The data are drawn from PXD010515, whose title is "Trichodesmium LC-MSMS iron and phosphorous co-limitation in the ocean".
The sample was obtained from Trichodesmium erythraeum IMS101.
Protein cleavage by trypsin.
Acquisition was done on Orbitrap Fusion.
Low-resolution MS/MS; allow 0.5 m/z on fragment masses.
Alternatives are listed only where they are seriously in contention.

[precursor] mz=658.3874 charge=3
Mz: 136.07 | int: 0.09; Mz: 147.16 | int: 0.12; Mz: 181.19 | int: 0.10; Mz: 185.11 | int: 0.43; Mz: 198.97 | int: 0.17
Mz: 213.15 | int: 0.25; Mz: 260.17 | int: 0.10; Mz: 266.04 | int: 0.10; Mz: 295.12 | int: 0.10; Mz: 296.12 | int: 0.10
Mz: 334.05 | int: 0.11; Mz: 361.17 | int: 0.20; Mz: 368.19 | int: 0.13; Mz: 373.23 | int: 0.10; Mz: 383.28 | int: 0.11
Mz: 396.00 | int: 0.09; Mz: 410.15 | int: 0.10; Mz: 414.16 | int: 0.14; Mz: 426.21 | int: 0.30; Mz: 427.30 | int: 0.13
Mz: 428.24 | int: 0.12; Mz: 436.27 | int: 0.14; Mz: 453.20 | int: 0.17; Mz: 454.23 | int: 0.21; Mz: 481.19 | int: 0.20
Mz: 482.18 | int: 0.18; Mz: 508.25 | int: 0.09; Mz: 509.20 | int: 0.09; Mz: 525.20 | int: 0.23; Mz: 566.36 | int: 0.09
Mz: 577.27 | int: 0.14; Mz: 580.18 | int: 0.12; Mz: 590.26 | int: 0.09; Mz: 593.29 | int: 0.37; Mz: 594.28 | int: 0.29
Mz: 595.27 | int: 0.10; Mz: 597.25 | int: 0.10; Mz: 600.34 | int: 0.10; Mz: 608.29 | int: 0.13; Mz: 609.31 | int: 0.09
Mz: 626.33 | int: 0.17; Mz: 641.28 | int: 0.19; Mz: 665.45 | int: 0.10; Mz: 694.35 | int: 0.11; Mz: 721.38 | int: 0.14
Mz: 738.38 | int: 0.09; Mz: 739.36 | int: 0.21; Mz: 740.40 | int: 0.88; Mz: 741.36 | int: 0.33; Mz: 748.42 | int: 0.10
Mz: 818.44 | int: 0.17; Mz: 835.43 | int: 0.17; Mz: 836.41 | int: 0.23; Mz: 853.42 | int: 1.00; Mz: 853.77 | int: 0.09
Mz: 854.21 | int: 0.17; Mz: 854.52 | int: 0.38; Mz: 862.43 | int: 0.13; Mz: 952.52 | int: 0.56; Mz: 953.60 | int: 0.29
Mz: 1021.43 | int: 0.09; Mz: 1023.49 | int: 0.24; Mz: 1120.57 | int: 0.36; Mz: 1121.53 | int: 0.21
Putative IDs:
#1 VITNPTLNPAVIFGYLLK (prob. 0.99)
Mods: none
Molecular formula: C95H153N21O24
Calculated monoisotopic mass: 1972.1397 Da
Explained intensity: 54%
Cleavages seen: 11 of 17
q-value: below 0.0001
Protein match: Photosystem II CP43 reaction center protein (psbC, Q118V6)
Residues: 184-201
Taxon: Trichodesmium erythraeum
Residues whose order the peaks leave open: V1-I2, T3-P5, N8-P9, V11-I12, G14-Y15
Fragment annotation: 136.07 = imm. Y | 147.16 = y1 | 185.11 = a2 | 213.15 = b2 | 260.17 = y2 | 373.23 = y3 | 410.15 = b4-H2O | 508.25 = b5-NH3 | 525.20 = b5 | 593.29 = y5 | 608.29 = b6-H2O or b12-H2O++ | 626.33 = b6 | 721.38 = b7-H2O | 739.36 = b7 | 740.40 = y6 | 741.36 = y6 M+1 | 835.43 = b8-H2O or y7-H2O | 836.41 = b8-NH3 or y7-NH3 | 853.42 = y7 or b8 | 952.52 = y8 | 953.60 = y8 M+1 | 1021.43 = b10 | 1023.49 = y9 | 1120.57 = y10 or b11